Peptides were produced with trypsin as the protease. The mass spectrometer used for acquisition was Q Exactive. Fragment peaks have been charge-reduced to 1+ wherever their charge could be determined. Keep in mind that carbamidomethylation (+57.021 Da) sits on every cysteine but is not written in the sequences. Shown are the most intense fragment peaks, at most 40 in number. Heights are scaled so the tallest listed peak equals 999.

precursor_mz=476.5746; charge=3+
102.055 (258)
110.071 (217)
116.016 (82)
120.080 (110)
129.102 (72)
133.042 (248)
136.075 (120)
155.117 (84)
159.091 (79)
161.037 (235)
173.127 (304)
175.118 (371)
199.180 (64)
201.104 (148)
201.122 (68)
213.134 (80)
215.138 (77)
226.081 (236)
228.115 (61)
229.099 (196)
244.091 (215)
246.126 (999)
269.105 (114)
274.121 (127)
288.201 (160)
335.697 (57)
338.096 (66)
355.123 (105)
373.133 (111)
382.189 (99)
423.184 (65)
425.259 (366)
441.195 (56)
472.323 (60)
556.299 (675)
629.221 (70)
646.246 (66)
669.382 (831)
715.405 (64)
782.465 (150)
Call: CIENEILMHLR
Assignment confidence: 99%
Mods: only the fixed ones
Mass error: -2.9 ppm
Intensity explained: 73%
Bond coverage: 7 of 10
Precursor neutral mass: 1426.702 Da
Fragment annotation: y1 = 175.118; y2 = 288.201; y3 = 425.259; y3++ = 213.134; y4 = 556.299; y5 = 669.382; y6 = 782.465; b2 = 274.121; b5 = 646.246; b5-NH3 = 629.221; a1 = 133.042; a2 = 246.126; internal-EN-H2O = 226.081; internal-EN = 244.091; internal-MH = 269.105; internal-ENE-H2O = 355.123; internal-ENE = 373.133; internal-LMH = 382.189; imm. E = 102.055; imm. H = 110.071